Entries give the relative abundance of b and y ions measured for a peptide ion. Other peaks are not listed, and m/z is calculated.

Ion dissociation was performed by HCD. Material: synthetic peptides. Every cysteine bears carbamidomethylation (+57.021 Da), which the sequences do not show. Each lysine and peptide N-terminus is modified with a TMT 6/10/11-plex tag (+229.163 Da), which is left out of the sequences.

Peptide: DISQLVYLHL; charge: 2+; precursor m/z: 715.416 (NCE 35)
269.161 [100] = y2
345.197 [13] = b1
382.245 [11] = y3
443.263 [15] = y7^2+
458.281 [10] = b2
545.313 [15] = b3
644.377 [2] = y5
649.869 [5] = b9^2+
673.372 [59] = b4
786.456 [91] = b5
885.524 [96] = b6
1048.588 [55] = b7
1161.672 [18] = b8

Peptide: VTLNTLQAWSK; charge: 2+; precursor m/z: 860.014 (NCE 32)
329.239 [100] = b1
376.276 [57] = y1
430.286 [64] = b2
463.308 [86] = y2
543.370 [43] = b3
649.387 [64] = y3
657.413 [43] = b4
720.424 [64] = y4
758.461 [43] = b5
848.483 [43] = y5
871.545 [36] = b6
961.567 [29] = y6
999.604 [43] = b7
1062.615 [21] = y7
1070.641 [36] = b8
1176.657 [29] = y8
1256.720 [14] = b9
1289.741 [14] = y9
1343.752 [7] = b10
1390.789 [36] = y10

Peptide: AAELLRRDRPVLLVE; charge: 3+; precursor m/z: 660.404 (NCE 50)
148.060 [27] = y1
247.129 [18] = y2
301.207 [41] = b1
360.213 [2] = y3
372.244 [41] = b2
442.282 [6] = b6^2+
473.297 [23] = y4
501.287 [100] = b3
520.332 [7] = b7^2+
548.827 [4] = y9^2+
577.846 [14] = b8^2+
614.371 [46] = b4
626.878 [6] = y10^2+
727.455 [13] = b5
825.519 [8] = y7
883.556 [4] = b6
940.546 [5] = y8

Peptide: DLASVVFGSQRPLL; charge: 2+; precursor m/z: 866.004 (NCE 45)
245.186 [7] = y2
342.239 [11] = y3
345.197 [100] = b1
458.281 [31] = b2
498.340 [3] = y4
529.318 [28] = b3
616.350 [44] = b4
626.398 [1] = y5
695.388 [2] = b11^2+
713.430 [1] = y6
715.419 [24] = b5
770.452 [3] = y7
814.487 [15] = b6
917.520 [3] = y8
961.556 [2] = b7
1016.589 [3] = y9
1018.577 [1] = b8
1115.657 [1] = y10
1202.689 [2] = y11
1273.726 [5] = y12
1386.810 [4] = y13

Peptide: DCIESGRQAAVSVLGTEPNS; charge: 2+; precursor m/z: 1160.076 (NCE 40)
220.093 [38] = y2
317.146 [100] = y3
345.197 [84] = b1
505.228 [43] = b2
618.312 [26] = b3
659.325 [29] = b10^2+
708.859 [28] = b11^2+
747.354 [40] = b4
752.375 [80] = b12^2+
801.909 [27] = b13^2+
834.386 [13] = b5
858.451 [30] = b14^2+
886.962 [27] = b15^2+
937.486 [10] = b16^2+
1002.510 [15] = y10
1047.509 [16] = b7

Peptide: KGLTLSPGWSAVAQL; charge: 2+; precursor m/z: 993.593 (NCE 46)
132.102 [23] = y1
260.160 [11] = y2
578.379 [7] = b7^2+
587.428 [93] = b1
606.889 [100] = b8^2+
644.450 [68] = b2
699.929 [9] = b9^2+
743.445 [11] = b10^2+
757.534 [73] = b3
858.581 [91] = b4
971.665 [50] = b5
1058.697 [57] = b6
1212.772 [20] = b8

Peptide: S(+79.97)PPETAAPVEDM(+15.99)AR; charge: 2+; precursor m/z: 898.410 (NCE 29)
175.119 [4] = y1
246.156 [2] = y2
393.191 [10] = y3
397.169 [100] = b1
508.218 [3] = y4
700.330 [14] = y13^2+
720.317 [3] = b4
833.382 [6] = y7
892.401 [2] = b6
904.419 [4] = y8
963.439 [5] = b7
975.456 [2] = y9
1076.504 [3] = y10
1302.599 [2] = y12
1399.652 [32] = y13
1403.629 [1] = b11

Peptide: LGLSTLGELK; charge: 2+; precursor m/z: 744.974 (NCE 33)
343.254 [89] = b1
376.276 [81] = y1
400.276 [45] = b2
489.360 [77] = y2
513.360 [69] = b3
600.392 [49] = b4
618.402 [22] = y3
675.424 [100] = y4
701.440 [51] = b5
788.508 [47] = y5
814.524 [55] = b6
871.545 [22] = b7
889.556 [31] = y6
976.588 [74] = y7
1000.588 [60] = b8
1089.672 [20] = y8
1113.672 [30] = b9
1146.693 [91] = y9

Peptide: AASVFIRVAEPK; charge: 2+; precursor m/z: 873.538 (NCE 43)
301.207 [51] = b1
372.244 [38] = b2
376.276 [51] = y1
459.276 [64] = b3
473.328 [100] = y2
487.803 [9] = b7^2+
558.345 [62] = b4
602.371 [10] = y3
637.377 [7] = b10^2+
673.408 [7] = y4
705.413 [60] = b5
772.477 [10] = y5
818.497 [28] = b6
928.578 [5] = y6
974.598 [8] = b7
1273.747 [9] = b10

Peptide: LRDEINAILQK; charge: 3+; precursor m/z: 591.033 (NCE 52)
250.181 [19] = b2^2+
307.695 [100] = b3^2+
343.254 [27] = b1
372.216 [90] = b4^2+
376.276 [87] = y1
428.758 [12] = b5^2+
485.780 [80] = b6^2+
499.355 [8] = b2
504.334 [43] = y2
521.298 [9] = b7^2+
614.382 [14] = b3
617.418 [27] = y3
698.411 [17] = b10^2+
730.502 [3] = y4
743.425 [14] = b4
801.540 [1] = y5
856.509 [7] = b5
970.552 [24] = b6
1041.589 [6] = b7